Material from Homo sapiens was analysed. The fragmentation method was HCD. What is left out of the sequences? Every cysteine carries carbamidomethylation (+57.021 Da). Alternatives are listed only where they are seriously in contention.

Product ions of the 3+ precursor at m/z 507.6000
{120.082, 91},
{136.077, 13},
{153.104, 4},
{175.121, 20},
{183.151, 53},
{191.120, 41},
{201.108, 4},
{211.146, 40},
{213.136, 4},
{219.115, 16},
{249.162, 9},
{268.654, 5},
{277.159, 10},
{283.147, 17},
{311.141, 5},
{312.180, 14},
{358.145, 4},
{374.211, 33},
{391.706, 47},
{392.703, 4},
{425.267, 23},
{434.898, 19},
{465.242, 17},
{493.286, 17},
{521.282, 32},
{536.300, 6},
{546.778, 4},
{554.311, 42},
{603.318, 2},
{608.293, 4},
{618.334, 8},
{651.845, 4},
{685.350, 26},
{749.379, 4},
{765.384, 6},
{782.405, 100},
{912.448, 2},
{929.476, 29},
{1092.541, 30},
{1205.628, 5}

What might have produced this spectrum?
FAPLYFPMELHR [very high, 99%]

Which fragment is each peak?
782.405 y(6)
120.082 imm F
183.151 int(PL-CO)
391.706 y(6)²⁺
554.311 y(4)
191.120 a(2)
211.146 int(PL)
374.211 int(PLY)
521.282 int(PLYF)
1092.541 y(8)
929.476 y(7)
685.350 y(5)
425.267 y(3)
175.121 y(1)
434.898 y(10)³⁺
283.147 int(YF-CO)
465.242 y(7)²⁺
219.115 b(2)
312.180 y(2)
136.077 imm Y
277.159 int(LY)
249.162 int(LY-CO)
618.334 int(PLYFP)
765.384 y(6)-NH3
536.300 y(4)-H2O
1205.628 y(9)
268.654 y(4)-H2O²⁺
311.141 int(YF)
213.136 y(3)²⁺
749.379 int(PLYFPM)
546.778 y(8)²⁺
651.845 y(10)²⁺
608.293 int(PMELH)
358.145 int(PME)
603.318 y(9)²⁺
912.448 y(7)-NH3